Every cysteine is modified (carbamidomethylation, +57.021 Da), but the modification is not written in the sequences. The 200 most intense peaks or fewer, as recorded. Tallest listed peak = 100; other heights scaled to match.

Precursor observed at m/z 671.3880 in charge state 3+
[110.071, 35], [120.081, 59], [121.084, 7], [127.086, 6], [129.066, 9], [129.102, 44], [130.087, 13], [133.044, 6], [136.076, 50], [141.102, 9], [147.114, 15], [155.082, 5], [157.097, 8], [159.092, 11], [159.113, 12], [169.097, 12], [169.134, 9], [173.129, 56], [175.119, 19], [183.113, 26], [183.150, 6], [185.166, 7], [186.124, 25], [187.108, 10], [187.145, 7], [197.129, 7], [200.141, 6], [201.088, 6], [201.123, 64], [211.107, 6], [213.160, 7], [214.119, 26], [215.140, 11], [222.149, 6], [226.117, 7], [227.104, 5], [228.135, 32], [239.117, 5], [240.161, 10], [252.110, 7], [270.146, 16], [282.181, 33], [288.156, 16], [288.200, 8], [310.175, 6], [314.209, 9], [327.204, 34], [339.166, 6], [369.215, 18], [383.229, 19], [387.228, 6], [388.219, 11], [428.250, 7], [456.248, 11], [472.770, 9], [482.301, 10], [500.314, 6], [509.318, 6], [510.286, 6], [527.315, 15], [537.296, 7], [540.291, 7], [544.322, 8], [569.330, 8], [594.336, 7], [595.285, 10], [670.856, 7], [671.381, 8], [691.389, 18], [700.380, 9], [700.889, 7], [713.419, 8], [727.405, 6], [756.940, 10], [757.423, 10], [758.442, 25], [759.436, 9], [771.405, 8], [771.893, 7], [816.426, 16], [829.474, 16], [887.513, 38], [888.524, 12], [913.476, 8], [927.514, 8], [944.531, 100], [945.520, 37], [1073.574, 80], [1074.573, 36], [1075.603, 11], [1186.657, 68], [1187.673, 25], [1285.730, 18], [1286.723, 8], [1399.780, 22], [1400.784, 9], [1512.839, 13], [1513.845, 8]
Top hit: ISVTVLNVIEGPVFRPGSK (0.99)
PTMs: none | Precursor mass error: -2.2 ppm | Cleavages seen: 12 of 18 | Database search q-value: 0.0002 | Protein match: Desmoglein-1 (DSG1, Q02413) | Residues: 372-390 | Observed mass: 2011.142 Da | Termini: one end was not made by the enzyme | Order not shown by the fragments: I1-S2, V3-V5, P12-V13, P16-S18
Peak assignments:
* 944.531 = y9
* 1073.574 = y10
* 1186.657 = y11
* 201.123 = b2
* 120.081 = immonium F
* 173.129 = a2
* 129.102 = y1-H2O
* 887.513 = y8
* 1074.573 = y10+i
* 327.204 = int VLN
* 282.181 = b3-H2O
* 228.135 = int LN
* 183.113 = b2-H2O
* 214.119 = int NV
* 186.124 = int NV-CO
* 1399.780 = y13
* 383.229 = b4-H2O
* 691.389 = y6
* 1285.730 = y12
* 288.156 = int SVT
* 270.146 = int SVT-H2O
* 147.114 = y1
* 130.087 = y1-NH3
* 1512.839 = y14
* 169.097 = int SV-H2O
* 888.524 = y8+i
* 159.113 = int SV-CO
* 456.248 = int NVIE
* 388.219 = y4
* 482.301 = b5-H2O
* 756.940 = y14^2
* 187.108 = int SV
* 472.770 = y9^2
* 314.209 = int TVL
* 1400.784 = y13+i
* 700.380 = y13^2
* 169.134 = int PV-CO
* 544.322 = y5
* 1286.723 = y12+i
* 927.514 = y9-NH3
* 1513.845 = y14+i
* 121.084 = immonium F+i
* 185.166 = int VL-CO
* 537.296 = y10^2
* 197.129 = int PV
* 213.160 = int VL
* 428.250 = int TVLN
* 127.086 = int GP-CO
* 200.141 = int LN-CO
* 500.314 = b5
* 155.082 = int GP

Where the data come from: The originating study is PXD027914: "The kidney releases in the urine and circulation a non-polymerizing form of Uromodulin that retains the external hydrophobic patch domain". The sample analysed here came from Homo sapiens. The sample: material: urine; method: Orbitrap Exploris 480, FAIMS 3 compensation voltages, 180 min gradient. Enzymatic digestion was performed using trypsin. Fragmentation = HCD.